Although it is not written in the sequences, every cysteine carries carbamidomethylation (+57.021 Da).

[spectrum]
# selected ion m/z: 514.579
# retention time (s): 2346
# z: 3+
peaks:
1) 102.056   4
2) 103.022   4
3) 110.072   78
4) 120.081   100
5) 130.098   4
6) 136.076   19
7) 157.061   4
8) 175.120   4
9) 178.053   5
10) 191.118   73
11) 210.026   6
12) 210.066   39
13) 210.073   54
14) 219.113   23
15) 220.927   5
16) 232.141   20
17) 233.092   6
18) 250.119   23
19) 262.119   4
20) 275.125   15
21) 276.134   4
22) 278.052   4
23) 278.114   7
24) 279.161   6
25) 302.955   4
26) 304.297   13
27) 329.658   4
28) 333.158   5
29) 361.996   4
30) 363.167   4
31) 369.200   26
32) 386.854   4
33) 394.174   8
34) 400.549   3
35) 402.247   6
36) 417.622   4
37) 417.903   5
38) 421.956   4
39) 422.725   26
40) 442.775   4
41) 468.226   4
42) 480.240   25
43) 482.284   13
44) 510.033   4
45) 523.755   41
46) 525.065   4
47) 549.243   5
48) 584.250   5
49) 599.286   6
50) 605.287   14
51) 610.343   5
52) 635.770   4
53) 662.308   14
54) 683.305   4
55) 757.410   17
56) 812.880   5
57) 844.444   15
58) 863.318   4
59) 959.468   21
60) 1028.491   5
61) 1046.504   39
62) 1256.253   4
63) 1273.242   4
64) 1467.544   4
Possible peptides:
#1 AFNYSN(deam)SFQIHGR - 0.99
Mods: deamidation on N6; Matched intensity: 70%; Neutral mass: 1540.715 Da; Residues whose order the peaks leave open: A1-F2
Ions assigned:
| m/z | ion |
|---|---|
| 110.07 | H immonium |
| 120.08 | F immonium |
| 136.08 | Y immonium |
| 175.12 | y1 |
| 191.12 | a2 |
| 219.11 | b2 |
| 232.14 | y2 |
| 250.12 | internal NY-CO |
| 262.12 | internal FN |
| 276.13 | internal FQ |
| 278.11 | internal NY |
| 333.16 | b3 |
| 363.17 | internal SFQ |
| 369.20 | y3 |
| 422.73 | y7^2 |
| 480.24 | y8^2 |
| 482.28 | y4 |
| 523.76 | y9^2 |
| 605.29 | y10^2 |
| 610.34 | y5 |
| 662.31 | y11^2 |
| 757.41 | y6 |
| 844.44 | y7 |
| 959.47 | y8 |
| 1028.49 | y9-H2O |
| 1046.50 | y9 |

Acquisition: Species: Homo sapiens. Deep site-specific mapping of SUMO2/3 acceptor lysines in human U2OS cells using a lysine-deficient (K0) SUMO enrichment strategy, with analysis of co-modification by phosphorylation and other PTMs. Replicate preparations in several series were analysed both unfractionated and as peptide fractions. Sample conditions: strain: U2OS; material: cells; method: Q Exactive HF; fraction: F4. Protein digestion was performed with trypsin. The peptide ions were fragmented by HCD.